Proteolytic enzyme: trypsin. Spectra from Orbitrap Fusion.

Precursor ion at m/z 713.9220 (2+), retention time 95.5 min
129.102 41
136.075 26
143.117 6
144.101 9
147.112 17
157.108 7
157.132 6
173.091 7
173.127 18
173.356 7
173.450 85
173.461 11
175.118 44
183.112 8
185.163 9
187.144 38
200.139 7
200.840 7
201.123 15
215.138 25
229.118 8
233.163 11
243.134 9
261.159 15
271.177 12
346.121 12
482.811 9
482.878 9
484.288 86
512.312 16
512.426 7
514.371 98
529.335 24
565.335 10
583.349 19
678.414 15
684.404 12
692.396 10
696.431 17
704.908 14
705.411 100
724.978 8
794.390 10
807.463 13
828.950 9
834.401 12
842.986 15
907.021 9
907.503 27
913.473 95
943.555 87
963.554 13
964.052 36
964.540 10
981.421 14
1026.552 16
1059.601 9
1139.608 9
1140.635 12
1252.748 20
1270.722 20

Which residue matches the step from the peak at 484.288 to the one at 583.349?
The peaks are 99.061 apart, matching valine (V) with residue mass 99.068.

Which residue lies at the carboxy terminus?
R, that is, arginine.

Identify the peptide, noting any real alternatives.
1. RLVDVSQDLIIR: secure

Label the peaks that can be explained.
157.108 y1-H2O | 175.118 y1 | 201.123 int DL-CO | 229.118 int DL | 271.177 y2-NH3 | 484.288 b4 | 514.371 y4 | 565.335 b5-H2O | 583.349 b5 | 704.908 precursor-H2O 2+ | 705.411 precursor-NH3 2+ | 913.473 b8 | 943.555 y8 | 1026.552 b9 | 1140.635 y10-NH3 | 1270.722 y11

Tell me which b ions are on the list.
b4, b5, b8 and b9.

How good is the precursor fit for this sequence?
Against the calculated m/z of 713.9225, the error is -0.6 ppm.

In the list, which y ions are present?
y1, y4, y8 and y11.